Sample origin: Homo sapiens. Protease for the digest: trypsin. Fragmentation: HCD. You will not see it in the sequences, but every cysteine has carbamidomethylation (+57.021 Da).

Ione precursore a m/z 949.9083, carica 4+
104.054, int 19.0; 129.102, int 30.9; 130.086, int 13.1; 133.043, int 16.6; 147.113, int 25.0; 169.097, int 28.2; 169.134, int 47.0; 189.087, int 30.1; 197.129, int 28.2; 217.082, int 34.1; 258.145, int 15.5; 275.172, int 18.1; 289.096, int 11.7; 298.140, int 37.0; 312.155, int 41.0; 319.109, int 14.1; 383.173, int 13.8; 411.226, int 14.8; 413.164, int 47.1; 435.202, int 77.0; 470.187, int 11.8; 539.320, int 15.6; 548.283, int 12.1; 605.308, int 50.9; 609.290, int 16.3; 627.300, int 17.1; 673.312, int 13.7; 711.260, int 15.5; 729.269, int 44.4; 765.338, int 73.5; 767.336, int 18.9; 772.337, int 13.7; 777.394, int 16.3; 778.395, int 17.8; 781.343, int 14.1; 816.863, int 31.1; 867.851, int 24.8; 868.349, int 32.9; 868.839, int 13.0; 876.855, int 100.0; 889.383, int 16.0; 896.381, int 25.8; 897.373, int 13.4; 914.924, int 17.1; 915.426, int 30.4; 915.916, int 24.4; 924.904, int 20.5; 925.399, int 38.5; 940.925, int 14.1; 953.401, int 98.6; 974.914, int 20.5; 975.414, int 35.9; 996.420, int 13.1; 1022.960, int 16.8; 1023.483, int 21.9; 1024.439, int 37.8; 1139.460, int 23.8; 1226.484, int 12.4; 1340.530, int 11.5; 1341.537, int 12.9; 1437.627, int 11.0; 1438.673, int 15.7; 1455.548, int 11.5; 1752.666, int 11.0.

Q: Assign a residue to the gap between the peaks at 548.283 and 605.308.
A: Here the gap is 57.025, a match for glycine (G) with its residue mass of 57.021.

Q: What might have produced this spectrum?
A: SEPVDVKPFASCEDSEAPVPAEDGGSDAGMCGLCQK, probability 99%

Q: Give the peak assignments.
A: 147.113 = y1; 275.172 = y2; 435.202 = y3; 548.283 = y4; 605.308 = y5; 765.338 = y6; 383.173 = y6²⁺; 896.381 = y7; 953.401 = y8; 1024.439 = y9; 1139.460 = y10; 1226.484 = y11; 1340.530 = y13; 876.855 = y17²⁺; 974.914 = y19²⁺; 217.082 = b2; 627.300 = b6; 781.343 = b14²⁺; 889.383 = b16²⁺; 924.904 = b17²⁺; 1022.960 = b19²⁺; 129.102 = y1-H2O; 130.086 = y1-NH3; 258.145 = y2-NH3; 867.851 = y17-H2O²⁺; 868.349 = y17-NH3²⁺; 609.290 = b6-H2O; 772.337 = b14-H2O²⁺; 189.087 = a2; 169.097 = internal AP; 169.134 = internal PV-CO; 197.129 = internal PV; 289.096 = internal CQ; 298.140 = internal EAP; 312.155 = internal PVD; 319.109 = internal ASC; 411.226 = internal PVDV; 413.164 = internal PAED; 470.187 = internal PAEDG; 539.320 = internal PVDVK; 104.054 = Imm-M; 133.043 = Imm-C(cam); 925.399 = b17²⁺ M+1; 975.414 = y19²⁺ M+1; 1341.537 = y13 M+1